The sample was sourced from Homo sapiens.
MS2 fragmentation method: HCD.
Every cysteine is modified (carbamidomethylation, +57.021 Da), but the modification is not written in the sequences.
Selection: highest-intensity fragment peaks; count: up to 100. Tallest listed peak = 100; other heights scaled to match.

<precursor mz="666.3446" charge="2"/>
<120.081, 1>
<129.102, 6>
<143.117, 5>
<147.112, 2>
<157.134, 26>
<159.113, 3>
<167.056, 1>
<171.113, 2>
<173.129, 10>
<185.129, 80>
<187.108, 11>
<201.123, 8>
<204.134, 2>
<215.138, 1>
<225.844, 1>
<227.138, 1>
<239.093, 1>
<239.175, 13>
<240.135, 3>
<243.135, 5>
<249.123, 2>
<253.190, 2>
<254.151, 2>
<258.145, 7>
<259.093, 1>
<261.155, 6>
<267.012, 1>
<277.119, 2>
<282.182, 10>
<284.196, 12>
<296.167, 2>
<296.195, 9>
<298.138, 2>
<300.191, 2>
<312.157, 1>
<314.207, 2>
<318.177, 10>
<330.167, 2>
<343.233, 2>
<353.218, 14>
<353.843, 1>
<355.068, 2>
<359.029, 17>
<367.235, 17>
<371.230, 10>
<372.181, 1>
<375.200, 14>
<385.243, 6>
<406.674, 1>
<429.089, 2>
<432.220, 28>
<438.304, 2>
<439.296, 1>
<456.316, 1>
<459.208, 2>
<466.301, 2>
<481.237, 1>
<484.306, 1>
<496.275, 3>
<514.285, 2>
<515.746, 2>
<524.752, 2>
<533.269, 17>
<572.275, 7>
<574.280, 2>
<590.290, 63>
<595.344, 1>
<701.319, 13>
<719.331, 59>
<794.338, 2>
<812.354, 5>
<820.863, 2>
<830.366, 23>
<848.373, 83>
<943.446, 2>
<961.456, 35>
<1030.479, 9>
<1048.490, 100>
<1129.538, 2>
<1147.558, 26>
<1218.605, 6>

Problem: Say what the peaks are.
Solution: y1+ +K = 147.112; y2+ +G = 204.134; y3+ +G = 261.155; y4+ +G = 318.177; y5+ +G = 375.200; y6+ +G = 432.220; y7+ +T = 533.269; y8+ +G = 590.290; y9+ +E = 719.331; y10+ +E = 848.373; y11+ +L = 961.456; y11++ = 481.237; y12+ +S = 1048.490; y12++ = 524.752; y13+ +V = 1147.558; y13++ = 574.280; y14+ +A = 1218.605; b2+ +LA = 185.129; b3+ +V = 284.196; b4+ +S = 371.230; y1-H2O+ = 129.102; y2-NH3+ = 187.108; y8-H2O+ = 572.275; y9-H2O+ = 701.319; y10-H2O+ = 830.366; y11-H2O+ = 943.446; y12-H2O+ = 1030.479; y12-H2O++ = 515.746; y13-H2O+ = 1129.538; b4-H2O+ = 353.218; b5-H2O+ = 466.301; b6-H2O+ = 595.344; a2+ = 157.134; a4+ = 343.233; int(AV-CO) = 143.117; int(AV) = 171.113; int(SL-CO) = 173.129; int(SL) = 201.123; int(LE-CO) = 215.138; int(AVS-H2O) = 240.135; int(LE) = 243.135; int(AVS) = 258.145; int(EE) = 259.093; int(VSL-H2O) = 282.182; int(VSL) = 300.191; int(SLE-H2O) = 312.157; int(SLE) = 330.167; int(SLEE) = 459.208

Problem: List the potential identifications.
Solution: LAVSLEEGTGGGGGK (very strong, 99%)

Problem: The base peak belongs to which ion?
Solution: The signal at m/z 1048.490 is annotated y12+: the last 12 residues (SLEEGTGGGGGK), charge 1+.

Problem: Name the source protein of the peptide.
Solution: Glucoside xylosyltransferase 1 (GXYLT1, Q4G148), residues 26 to 40.

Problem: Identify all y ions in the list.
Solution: y1, y2, y3, y4, y5, y6, y7, y8, y9, y10, y11, y12, y13 and y14.

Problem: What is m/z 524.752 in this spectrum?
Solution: Ion y12++ is the peak at m/z 524.752: the last 12 residues (SLEEGTGGGGGK), charge 2+.